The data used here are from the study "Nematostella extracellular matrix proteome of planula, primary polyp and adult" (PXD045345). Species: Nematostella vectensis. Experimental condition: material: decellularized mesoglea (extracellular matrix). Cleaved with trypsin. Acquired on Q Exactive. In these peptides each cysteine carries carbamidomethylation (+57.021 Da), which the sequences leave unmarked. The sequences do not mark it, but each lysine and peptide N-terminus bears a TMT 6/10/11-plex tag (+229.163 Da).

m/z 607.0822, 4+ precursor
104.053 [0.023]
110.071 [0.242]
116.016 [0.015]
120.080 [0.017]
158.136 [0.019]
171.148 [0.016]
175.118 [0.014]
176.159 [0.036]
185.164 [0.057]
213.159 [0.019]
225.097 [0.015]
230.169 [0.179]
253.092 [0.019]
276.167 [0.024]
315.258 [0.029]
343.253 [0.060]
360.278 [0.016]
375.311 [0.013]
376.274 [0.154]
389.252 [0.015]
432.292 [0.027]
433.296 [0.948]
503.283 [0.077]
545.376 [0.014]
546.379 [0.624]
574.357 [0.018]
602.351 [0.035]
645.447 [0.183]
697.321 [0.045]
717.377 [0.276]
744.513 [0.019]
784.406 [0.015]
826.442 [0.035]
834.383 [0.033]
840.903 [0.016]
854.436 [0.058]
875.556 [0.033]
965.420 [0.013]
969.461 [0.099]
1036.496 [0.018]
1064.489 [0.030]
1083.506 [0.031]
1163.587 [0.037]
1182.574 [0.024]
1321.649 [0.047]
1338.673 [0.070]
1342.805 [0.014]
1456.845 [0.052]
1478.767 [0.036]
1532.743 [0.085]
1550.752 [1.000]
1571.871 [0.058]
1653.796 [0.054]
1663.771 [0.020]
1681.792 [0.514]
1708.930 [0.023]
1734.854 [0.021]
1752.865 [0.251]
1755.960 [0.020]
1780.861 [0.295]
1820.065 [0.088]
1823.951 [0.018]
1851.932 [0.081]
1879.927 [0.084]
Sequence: LCVDHDNVRPDMVVLGK
Certainty: confident
Runners-up: none in contention
Calculated monoisotopic mass: 2424.3023 Da
Intensity explained: 91%
Organism: Nematostella vectensis
Measured neutral mass: 2424.300 Da
Assigned peaks:
104.053 [0.023] immonium M
110.071 [0.242] immonium H
116.016 [0.015] ?
120.080 [0.017] ?
158.136 [0.019] ?
171.148 [0.016] ?
175.118 [0.014] ?
176.159 [0.036] ?
185.164 [0.057] internal VL-CO
213.159 [0.019] internal VL
225.097 [0.015] internal DH-CO
230.169 [0.179] tag ion
253.092 [0.019] internal DH
276.167 [0.024] ?
315.258 [0.029] a1
343.253 [0.060] b1
360.278 [0.016] ?
375.311 [0.013] ?
376.274 [0.154] y1
389.252 [0.015] ?
432.292 [0.027] ?
433.296 [0.948] y2
503.283 [0.077] b2
545.376 [0.014] ?
546.379 [0.624] y3
574.357 [0.018] a3
602.351 [0.035] b3
645.447 [0.183] y4
697.321 [0.045] ?
717.377 [0.276] b4
744.513 [0.019] y5
784.406 [0.015] ?
826.442 [0.035] a5
834.383 [0.033] ?
840.903 [0.016] ?
854.436 [0.058] b5
875.556 [0.033] y6
965.420 [0.013] ?
969.461 [0.099] b6
1036.496 [0.018] ?
1064.489 [0.030] ?
1083.506 [0.031] b7
1163.587 [0.037] ?
1182.574 [0.024] b8
1321.649 [0.047] b9-NH3
1338.673 [0.070] b9
1342.805 [0.014] y10
1456.845 [0.052] y11
1478.767 [0.036] ?
1532.743 [0.085] b11-H2O
1550.752 [1.000] b11
1571.871 [0.058] y12
1653.796 [0.054] a12
1663.771 [0.020] b12-H2O
1681.792 [0.514] b12
1708.930 [0.023] y13
1734.854 [0.021] ?
1752.865 [0.251] a13
1755.960 [0.020] ?
1780.861 [0.295] b13
1820.065 [0.088] ?
1823.951 [0.018] y14
1851.932 [0.081] a14
1879.927 [0.084] b14